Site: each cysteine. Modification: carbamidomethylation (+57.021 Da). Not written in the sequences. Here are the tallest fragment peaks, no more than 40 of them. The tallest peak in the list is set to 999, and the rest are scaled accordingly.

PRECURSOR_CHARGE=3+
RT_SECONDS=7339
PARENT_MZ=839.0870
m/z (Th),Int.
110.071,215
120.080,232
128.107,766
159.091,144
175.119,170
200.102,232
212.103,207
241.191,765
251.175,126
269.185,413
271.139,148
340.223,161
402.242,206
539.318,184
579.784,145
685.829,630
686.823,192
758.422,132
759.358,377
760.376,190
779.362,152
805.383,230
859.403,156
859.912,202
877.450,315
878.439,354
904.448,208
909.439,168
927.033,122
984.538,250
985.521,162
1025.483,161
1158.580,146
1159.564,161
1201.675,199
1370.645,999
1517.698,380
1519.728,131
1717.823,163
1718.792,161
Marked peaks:
m/z 175.119: y1 +R
m/z 402.242: y3 +NI
m/z 877.450: y7
m/z 1158.580: y10 +SGH
m/z 579.784: y10++
m/z 1370.645: y12 +PD
m/z 685.829: y12++
m/z 1517.698: y13 +F
m/z 759.358: y13++
m/z 1717.823: y15 +SI
m/z 859.403: y15++
m/z 269.185: b2 +[Acetyl]-LI
m/z 340.223: b3 +A
m/z 539.318: b5 +QA
m/z 251.175: b2-H2O
m/z 128.107: a1
m/z 241.191: a2
m/z 200.102: int. AQ
m/z 271.139: int. AQA
m/z 110.071: Imm-H
m/z 120.080: Imm-F
m/z 859.912: y15++ M+1
Suggested sequence: [Acetyl]-LIAQACVSIFPDSGHFNVDNIR
Match confidence: 35%
Lower-ranked matches: anything else - 65%
Measured neutral mass: 2514.239 Da

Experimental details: Proteins were proteolysed with trypsin. The fragmentation method was HCD.